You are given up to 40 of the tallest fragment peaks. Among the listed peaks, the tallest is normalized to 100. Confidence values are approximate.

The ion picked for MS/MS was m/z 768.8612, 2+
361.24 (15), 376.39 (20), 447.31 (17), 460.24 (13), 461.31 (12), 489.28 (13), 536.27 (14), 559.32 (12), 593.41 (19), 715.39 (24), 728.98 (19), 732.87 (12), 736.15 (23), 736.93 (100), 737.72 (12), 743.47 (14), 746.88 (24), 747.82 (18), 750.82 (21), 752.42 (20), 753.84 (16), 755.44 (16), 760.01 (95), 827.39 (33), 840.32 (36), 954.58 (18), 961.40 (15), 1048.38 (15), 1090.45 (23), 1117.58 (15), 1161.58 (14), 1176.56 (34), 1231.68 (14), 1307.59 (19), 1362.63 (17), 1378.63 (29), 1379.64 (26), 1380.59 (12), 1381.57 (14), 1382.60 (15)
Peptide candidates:
1. (tmt)-MQSTYNYNMR: confident, 99%
Mods: a TMT 6/10/11-plex tag on the N-terminus | Chemical formula: C62[13C]4H102N17[15N]O20S2 | Bond coverage: 8 of 9 | Organism: Homo sapiens | Observed mass: 1535.708 Da | Order not fixed by the main ion series: T4-Y5
Annotated peaks: 361.24 (b1), 489.28 (b2), 559.32 (b3-17), 760.01 (parent-18^2), 840.32 (b5), 954.58 (b6), 961.40 (y7), 1048.38 (y8), 1117.58 (b7), 1176.56 (y9), 1231.68 (b8), 1362.63 (b9)

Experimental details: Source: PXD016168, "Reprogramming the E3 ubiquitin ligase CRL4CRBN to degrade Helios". Origin (species): Homo sapiens. Conditions of this sample: run type: fraction series; strain: Jurkat; material: cells; health: T-cell acute lymphoblastic leukemia cell line; time: 4 hours; tmt channels: vehicle (DMSO) x3, ALV1 1 µM, ALV2 1 µM; fraction: 9. Protease used: trypsin. The spectra come from Orbitrap Fusion Lumos, and fragmentation was by CID. The fragment scans are low resolution (about ±0.5 m/z).